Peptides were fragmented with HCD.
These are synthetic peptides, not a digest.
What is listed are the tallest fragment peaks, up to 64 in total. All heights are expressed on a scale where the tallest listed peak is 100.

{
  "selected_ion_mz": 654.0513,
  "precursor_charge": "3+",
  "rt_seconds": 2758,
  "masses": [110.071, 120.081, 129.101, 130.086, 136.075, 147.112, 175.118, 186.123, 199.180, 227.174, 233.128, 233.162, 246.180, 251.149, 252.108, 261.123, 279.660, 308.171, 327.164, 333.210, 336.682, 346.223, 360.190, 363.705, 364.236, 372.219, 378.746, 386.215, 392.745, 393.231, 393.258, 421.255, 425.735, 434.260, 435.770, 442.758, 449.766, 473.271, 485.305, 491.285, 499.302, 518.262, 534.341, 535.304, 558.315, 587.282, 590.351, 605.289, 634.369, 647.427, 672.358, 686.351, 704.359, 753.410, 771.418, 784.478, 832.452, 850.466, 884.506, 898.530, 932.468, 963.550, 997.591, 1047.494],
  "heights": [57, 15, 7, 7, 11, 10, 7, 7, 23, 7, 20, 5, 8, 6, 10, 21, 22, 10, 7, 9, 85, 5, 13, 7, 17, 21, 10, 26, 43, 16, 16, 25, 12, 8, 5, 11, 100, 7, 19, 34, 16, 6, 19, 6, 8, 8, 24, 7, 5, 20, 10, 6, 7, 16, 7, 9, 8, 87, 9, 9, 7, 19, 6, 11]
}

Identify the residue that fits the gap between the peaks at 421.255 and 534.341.
The step is 113.086; leucine or isoleucine (L/I) has residue mass 113.084 and matches it.

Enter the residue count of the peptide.
Number of residues: 18.

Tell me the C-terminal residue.
That is lysine (K).

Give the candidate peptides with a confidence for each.
1. LLHGLIHNVLPYVGTSVK (very strong)

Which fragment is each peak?
  449.766 b8^2
  850.466 y8
  110.071 immonium H
  392.745 b7^2
  491.285 y5
  421.255 b4
  590.351 y6
  199.180 a2
  261.123 int PY
  233.128 int PY-CO
  647.427 b6
  534.341 b5
  963.550 y9
  364.236 b3
  753.410 y7
  393.258 a4
  499.302 b9^2
  360.190 int PYV
  425.735 y8^2
  136.075 immonium Y
  147.112 y1
  308.171 int LHG
  252.108 int HN
  333.210 y3
  784.478 b7
  898.530 b8
  832.452 y8-H2O
  246.180 y2
  434.260 y4
  605.289 int PYVGTS
  227.174 b2
  130.086 y1-NH3
  129.101 y1-H2O
  473.271 y5-H2O
  251.149 int LH
  997.591 b9
  518.262 int PYVGT
  346.223 b3-H2O

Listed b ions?
b2, b3, b4, b5, b6, b7, b8 and b9.

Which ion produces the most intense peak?
Assignment for m/z 449.766: b8^2, i.e. the first 8 residues (LLHGLIHN), charge 2+.

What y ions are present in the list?
y1, y2, y3, y4, y5, y6, y7, y8 and y9.

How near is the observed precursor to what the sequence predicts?
theoretical_mz=654.0508; error=+0.8 ppm.